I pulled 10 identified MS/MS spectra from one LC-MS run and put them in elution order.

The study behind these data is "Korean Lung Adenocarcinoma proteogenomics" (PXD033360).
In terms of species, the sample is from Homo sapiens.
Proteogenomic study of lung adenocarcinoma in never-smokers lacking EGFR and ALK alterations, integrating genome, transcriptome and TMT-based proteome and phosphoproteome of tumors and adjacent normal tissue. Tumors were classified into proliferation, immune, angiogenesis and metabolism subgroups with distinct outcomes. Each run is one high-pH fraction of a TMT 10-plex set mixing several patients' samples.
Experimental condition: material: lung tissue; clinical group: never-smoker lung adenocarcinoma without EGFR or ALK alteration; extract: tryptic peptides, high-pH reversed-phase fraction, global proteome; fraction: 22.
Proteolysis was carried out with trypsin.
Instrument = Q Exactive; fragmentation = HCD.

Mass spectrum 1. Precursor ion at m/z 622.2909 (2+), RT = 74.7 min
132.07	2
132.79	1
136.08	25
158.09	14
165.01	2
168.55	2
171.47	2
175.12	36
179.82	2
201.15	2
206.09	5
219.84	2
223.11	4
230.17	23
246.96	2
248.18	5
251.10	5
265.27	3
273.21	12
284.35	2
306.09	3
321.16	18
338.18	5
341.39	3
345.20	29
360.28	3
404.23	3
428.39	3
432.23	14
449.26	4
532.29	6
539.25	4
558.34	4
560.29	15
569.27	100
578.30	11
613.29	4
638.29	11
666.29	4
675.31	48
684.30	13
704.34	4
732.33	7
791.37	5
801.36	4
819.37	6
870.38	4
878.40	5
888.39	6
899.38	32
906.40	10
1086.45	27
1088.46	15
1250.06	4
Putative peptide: [TMT6plex]-DSQDGSSYR
Probability correct: 0.99
Chemical formula: C47[13C]4H79N14[15N]O21
Precursor error: -0.6 ppm
Intensity explained: 76%
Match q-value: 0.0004
Annotated peaks: 136.08 is imm(Y); 158.09 is y1-NH3; 175.12 is y1; 223.11 is internal-SY-CO; 230.17 is cleaved tag; 251.10 is internal-SY; 321.16 is y2-NH3; 338.18 is y2; 345.20 is b1; 404.23 is a2; 432.23 is b2; 532.29 is a3; 560.29 is b3; 569.27 is y5; 613.29 is precursor-H2O++; 666.29 is y6-H2O; 675.31 is b4; 684.30 is y6; 704.34 is a5; 732.33 is b5; 791.37 is a6; 801.36 is b6-H2O; 819.37 is b6; 878.40 is a7; 888.39 is b7-H2O; 899.38 is y8; 906.40 is b7

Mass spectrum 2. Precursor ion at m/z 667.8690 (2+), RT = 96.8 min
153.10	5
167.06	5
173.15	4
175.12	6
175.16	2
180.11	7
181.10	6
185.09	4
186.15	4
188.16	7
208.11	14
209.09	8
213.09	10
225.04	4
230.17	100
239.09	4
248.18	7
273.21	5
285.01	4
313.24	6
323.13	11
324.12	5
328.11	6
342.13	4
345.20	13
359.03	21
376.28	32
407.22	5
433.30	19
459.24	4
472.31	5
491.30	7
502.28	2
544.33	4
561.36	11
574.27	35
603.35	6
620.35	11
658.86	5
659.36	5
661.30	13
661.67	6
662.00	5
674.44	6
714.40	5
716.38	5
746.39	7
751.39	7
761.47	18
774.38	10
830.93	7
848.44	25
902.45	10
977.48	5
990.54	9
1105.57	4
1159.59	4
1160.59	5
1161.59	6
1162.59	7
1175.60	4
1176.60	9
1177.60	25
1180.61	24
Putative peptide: [TMT6plex]-DNDSLQGK[TMT6plex]
Probability correct: 0.99
Chemical formula: C50[13C]8H97N13[15N]2O20
Precursor error: -0.7 ppm
Intensity explained: 47%
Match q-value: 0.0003
Annotated peaks: 230.17 is cleaved tag; 345.20 is b1; 376.28 is y1; 433.30 is y2; 459.24 is b2; 544.33 is y3-NH3; 561.36 is y3; 574.27 is b3; 658.86 is precursor-H2O++; 659.36 is precursor-NH3++; 661.30 is b4; 674.44 is y4; 746.39 is a5; 761.47 is y5; 774.38 is b5; 902.45 is b6; 990.54 is y7

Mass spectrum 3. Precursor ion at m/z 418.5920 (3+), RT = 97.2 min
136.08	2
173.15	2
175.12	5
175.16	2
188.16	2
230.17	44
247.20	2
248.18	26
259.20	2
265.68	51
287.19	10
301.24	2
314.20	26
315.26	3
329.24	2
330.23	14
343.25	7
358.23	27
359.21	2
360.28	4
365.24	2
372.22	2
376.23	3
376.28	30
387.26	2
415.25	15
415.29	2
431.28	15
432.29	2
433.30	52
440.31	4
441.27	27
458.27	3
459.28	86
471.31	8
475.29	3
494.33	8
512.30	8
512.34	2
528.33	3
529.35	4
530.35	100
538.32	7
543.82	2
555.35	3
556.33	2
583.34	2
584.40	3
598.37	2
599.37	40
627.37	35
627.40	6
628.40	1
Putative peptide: [TMT6plex]-GATPAPPGK[TMT6plex]
Probability correct: 0.99
Chemical formula: C51[13C]8H98N12[15N]2O15
Precursor error: -0.3 ppm
Intensity explained: 81%
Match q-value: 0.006
Annotated peaks: 230.17 is cleaved tag; 259.20 is a1; 265.68 is y3++; 287.19 is b1; 314.20 is y4++; 330.23 is a2; 358.23 is b2; 376.28 is y1; 415.29 is y2-H2O; 431.28 is a3; 433.30 is y2; 441.27 is b3-H2O; 459.28 is b3; 475.29 is y8-H2O++; 512.34 is y3-H2O; 528.33 is a4; 530.35 is y3; 538.32 is b4-H2O; 556.33 is b4; 599.37 is a5; 627.37 is b5; 627.40 is y4

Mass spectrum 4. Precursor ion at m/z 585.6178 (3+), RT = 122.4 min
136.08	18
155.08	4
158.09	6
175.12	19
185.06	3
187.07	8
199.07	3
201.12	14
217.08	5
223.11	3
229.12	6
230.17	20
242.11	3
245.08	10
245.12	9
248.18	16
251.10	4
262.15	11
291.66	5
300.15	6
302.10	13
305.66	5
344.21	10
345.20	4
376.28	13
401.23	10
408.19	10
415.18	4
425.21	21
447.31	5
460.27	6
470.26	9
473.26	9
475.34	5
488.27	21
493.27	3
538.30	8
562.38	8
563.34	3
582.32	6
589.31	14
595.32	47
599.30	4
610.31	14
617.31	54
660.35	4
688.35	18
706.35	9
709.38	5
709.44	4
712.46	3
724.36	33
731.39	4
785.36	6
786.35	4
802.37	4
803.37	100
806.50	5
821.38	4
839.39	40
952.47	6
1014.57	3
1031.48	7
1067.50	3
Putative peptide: [TMT6plex]-NGSEADIDEGLYSR
Probability correct: 0.99
Chemical formula: C70[13C]4H116N19[15N]O29
Precursor error: -0.3 ppm
Intensity explained: 82%
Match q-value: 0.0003
Annotated peaks: 136.08 is imm(Y); 158.09 is y1-NH3; 175.12 is y1; 187.07 is internal-AD; 199.07 is internal-SE-H2O; 201.12 is internal-DI-CO; 217.08 is internal-SE; 223.11 is internal-YS-CO; 229.12 is internal-DI; 230.17 is cleaved tag; 245.08 is internal-DE; 245.12 is y2-NH3; 251.10 is internal-YS; 262.15 is y2; 300.15 is internal-ADI; 302.10 is internal-DEG; 344.21 is b1; 401.23 is b2; 408.19 is y3-NH3; 415.18 is internal-ADID; 425.21 is y3; 460.27 is a3; 470.26 is b3-H2O; 488.27 is b3; 538.30 is y4; 589.31 is a4; 595.32 is y5; 599.30 is b4-H2O; 617.31 is b4; 660.35 is a5; 688.35 is b5; 706.35 is y6-H2O; 724.36 is y6; 785.36 is b6-H2O; 786.35 is b6-NH3; 803.37 is b6; 821.38 is y7-H2O; 839.39 is y7; 952.47 is y8; 1031.48 is b8; 1067.50 is y9

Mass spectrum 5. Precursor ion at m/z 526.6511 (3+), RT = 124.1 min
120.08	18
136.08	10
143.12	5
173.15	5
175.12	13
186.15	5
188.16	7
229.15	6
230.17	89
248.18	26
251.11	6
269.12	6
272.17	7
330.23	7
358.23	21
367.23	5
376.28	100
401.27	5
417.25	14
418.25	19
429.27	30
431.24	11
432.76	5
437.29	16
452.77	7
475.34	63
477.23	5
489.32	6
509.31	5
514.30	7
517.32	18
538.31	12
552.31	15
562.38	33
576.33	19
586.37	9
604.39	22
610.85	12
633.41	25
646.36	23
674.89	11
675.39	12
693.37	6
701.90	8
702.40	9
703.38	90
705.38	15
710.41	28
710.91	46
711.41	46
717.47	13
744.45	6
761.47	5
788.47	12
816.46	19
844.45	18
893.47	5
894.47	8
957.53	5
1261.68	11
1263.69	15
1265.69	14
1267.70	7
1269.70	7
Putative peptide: [TMT6plex]-QAFERLEVK[TMT6plex]
Probability correct: 0.99
Chemical formula: C66[13C]8H122N16[15N]2O19
Precursor error: -1.8 ppm
Intensity explained: 42%
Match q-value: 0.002
Annotated peaks: 120.08 is imm(F); 230.17 is cleaved tag; 330.23 is a1; 358.23 is b1; 376.28 is y1; 401.27 is a2; 429.27 is b2; 431.24 is b5++; 437.29 is y5++; 475.34 is y2; 552.31 is b7++; 576.33 is b3; 586.37 is y3-H2O; 604.39 is y3; 705.38 is b4; 717.47 is y4; 844.45 is b5-NH3; 957.53 is b6-NH3

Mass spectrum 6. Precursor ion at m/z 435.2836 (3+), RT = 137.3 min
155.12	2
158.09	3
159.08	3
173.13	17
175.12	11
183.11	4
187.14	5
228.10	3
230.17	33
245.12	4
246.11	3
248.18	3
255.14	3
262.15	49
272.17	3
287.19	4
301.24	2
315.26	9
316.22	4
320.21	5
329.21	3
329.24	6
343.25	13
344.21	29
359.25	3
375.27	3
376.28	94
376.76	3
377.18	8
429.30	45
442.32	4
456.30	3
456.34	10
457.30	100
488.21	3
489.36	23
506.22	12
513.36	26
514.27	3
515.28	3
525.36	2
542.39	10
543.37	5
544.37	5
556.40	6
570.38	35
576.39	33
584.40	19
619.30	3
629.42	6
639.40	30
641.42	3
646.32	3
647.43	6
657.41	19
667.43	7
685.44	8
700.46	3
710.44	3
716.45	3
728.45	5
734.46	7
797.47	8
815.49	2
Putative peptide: [TMT6plex]-GGLISASIK[TMT6plex]
Probability correct: 0.99
Chemical formula: C53[13C]8H108N12[15N]2O16
Precursor error: +1.0 ppm
Intensity explained: 65%
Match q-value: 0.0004
Annotated peaks: 159.08 is internal-SA; 228.10 is internal-SAS-H2O; 230.17 is cleaved tag; 246.11 is internal-SAS; 287.19 is b1; 316.22 is a2; 344.21 is b2; 359.25 is y1-NH3; 376.28 is y1; 429.30 is a3; 457.30 is b3; 489.36 is y2; 542.39 is a4; 570.38 is b4; 576.39 is y3; 629.42 is y4-H2O; 639.40 is b5-H2O; 647.43 is y4; 657.41 is b5; 700.46 is a6; 710.44 is b6-H2O; 716.45 is y5-H2O; 728.45 is b6; 734.46 is y5; 797.47 is b7-H2O; 815.49 is b7

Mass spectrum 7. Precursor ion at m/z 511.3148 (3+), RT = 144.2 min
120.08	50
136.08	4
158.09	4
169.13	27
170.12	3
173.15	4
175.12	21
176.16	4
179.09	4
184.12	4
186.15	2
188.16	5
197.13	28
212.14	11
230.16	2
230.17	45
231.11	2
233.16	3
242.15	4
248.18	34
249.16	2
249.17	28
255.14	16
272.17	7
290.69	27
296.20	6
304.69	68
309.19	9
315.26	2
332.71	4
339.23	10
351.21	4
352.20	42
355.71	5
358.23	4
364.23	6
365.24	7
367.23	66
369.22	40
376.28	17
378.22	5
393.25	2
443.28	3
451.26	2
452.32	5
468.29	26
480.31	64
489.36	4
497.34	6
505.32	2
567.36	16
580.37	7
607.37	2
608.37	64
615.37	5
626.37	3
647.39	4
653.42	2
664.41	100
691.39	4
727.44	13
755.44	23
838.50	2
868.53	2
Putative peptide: [TMT6plex]-HLQFIPVVPPR
Probability correct: 0.99
Chemical formula: C71[13C]4H119N18[15N]O15
Precursor error: -0.8 ppm
Intensity explained: 78%
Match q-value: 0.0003
Annotated peaks: 120.08 is imm(F); 158.09 is y1-NH3; 169.13 is internal-PV-CO; 175.12 is y1; 184.12 is b1++; 197.13 is internal-PV; 230.17 is cleaved tag; 242.15 is internal-LQ; 255.14 is y2-NH3; 272.17 is y2; 296.20 is internal-PVV; 304.69 is b3++; 332.71 is y6++; 339.23 is a1; 351.21 is y3-H2O; 352.20 is y3-NH3; 367.23 is b1; 369.22 is y3; 378.22 is b4++; 393.25 is internal-PVVP; 451.26 is y4-NH3; 452.32 is a2; 468.29 is y4; 480.31 is b2; 567.36 is y5; 580.37 is a3; 608.37 is b3; 647.39 is y6-NH3; 664.41 is y6; 727.44 is a4; 755.44 is b4; 868.53 is b5

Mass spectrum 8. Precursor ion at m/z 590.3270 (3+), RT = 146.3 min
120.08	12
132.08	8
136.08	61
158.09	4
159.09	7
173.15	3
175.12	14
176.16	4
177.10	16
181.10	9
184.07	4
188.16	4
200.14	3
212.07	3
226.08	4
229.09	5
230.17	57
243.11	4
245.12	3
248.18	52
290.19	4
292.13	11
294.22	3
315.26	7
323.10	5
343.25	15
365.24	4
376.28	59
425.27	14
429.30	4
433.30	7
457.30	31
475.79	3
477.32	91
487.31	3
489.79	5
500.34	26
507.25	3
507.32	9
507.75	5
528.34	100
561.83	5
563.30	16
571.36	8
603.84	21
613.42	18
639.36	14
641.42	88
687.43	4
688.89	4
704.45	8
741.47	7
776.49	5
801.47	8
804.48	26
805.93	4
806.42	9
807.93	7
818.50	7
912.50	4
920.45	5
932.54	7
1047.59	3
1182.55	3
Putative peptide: [TMT6plex]-K[TMT6plex]FDELDAVMSR
Probability correct: 0.90
Chemical formula: C72[13C]8H131N17[15N]2O23S
Precursor error: -0.2 ppm
Intensity explained: 18%
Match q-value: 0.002
Annotated peaks: 120.08 is imm(F); 158.09 is y1-NH3; 175.12 is y1; 230.17 is cleaved tag; 245.12 is y2-NH3; 294.22 is b1++; 425.27 is b3++; 489.79 is b4++; 563.30 is y5; 603.84 is b6++; 639.36 is b7++; 688.89 is b8++; 920.45 is y8; 1182.55 is y10

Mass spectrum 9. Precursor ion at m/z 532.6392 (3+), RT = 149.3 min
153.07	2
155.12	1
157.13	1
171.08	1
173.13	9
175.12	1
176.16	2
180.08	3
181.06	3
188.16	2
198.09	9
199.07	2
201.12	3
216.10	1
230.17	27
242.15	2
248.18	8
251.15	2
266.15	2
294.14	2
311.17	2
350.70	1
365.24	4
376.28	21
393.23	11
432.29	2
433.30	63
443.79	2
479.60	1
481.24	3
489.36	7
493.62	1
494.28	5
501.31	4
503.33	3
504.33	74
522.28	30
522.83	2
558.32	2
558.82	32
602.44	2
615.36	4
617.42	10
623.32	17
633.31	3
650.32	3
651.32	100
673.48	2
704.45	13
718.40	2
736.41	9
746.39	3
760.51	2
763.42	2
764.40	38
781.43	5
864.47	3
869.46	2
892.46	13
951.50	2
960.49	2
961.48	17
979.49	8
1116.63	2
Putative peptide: [TMT6plex]-YEELQSLAGK[TMT6plex]
Probability correct: 0.99
Chemical formula: C66[13C]8H120N14[15N]2O22
Precursor error: -0.9 ppm
Intensity explained: 80%
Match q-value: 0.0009
Annotated peaks: 173.13 is internal-SL-CO; 198.09 is internal-QS-H2O; 201.12 is internal-SL; 216.10 is internal-QS; 230.17 is cleaved tag; 242.15 is internal-LQ; 365.24 is a1; 376.28 is y1; 393.23 is b1; 433.30 is y2; 494.28 is a2; 504.33 is y3; 522.28 is b2; 617.42 is y4; 623.32 is a3; 633.31 is b3-H2O; 651.32 is b3; 704.45 is y5; 736.41 is a4; 746.39 is b4-H2O; 764.40 is b4; 864.47 is a5; 892.46 is b5; 951.50 is a6; 961.48 is b6-H2O; 979.49 is b6

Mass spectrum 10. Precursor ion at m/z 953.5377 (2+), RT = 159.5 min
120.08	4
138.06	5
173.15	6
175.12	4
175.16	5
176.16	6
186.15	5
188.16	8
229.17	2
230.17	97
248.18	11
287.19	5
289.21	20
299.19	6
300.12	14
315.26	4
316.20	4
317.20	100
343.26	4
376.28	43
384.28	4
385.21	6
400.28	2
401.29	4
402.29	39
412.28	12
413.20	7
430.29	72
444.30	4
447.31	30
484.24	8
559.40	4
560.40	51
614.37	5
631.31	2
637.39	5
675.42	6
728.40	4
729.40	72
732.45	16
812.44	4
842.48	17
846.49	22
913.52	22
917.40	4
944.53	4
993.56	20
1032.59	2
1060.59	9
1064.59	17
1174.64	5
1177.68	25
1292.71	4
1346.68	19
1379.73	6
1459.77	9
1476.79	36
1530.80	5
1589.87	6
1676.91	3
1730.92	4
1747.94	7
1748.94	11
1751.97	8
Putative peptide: [TMT6plex]-SLPSDLAFNGDLAK[TMT6plex]
Probability correct: 0.99
Chemical formula: C80[13C]8H142N18[15N]2O26
Precursor error: -0.2 ppm
Intensity explained: 84%
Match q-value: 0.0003
Annotated peaks: 120.08 is imm(F); 230.17 is cleaved tag; 289.21 is a1; 300.12 is internal-PSD; 317.20 is b1; 376.28 is y1; 402.29 is a2; 412.28 is b2-H2O; 413.20 is internal-LPSD; 430.29 is b2; 447.31 is y2; 484.24 is internal-PSDLA; 560.40 is y3; 614.37 is b4; 631.31 is internal-PSDLAF; 675.42 is y4; 729.40 is b5; 732.45 is y5; 842.48 is b6; 846.49 is y6; 913.52 is b7; 944.53 is precursor-H2O++; 993.56 is y7; 1032.59 is a8; 1060.59 is b8; 1064.59 is y8; 1177.68 is y9; 1292.71 is y10; 1346.68 is b11; 1379.73 is y11; 1459.77 is b12; 1476.79 is y12; 1530.80 is b13; 1589.87 is y13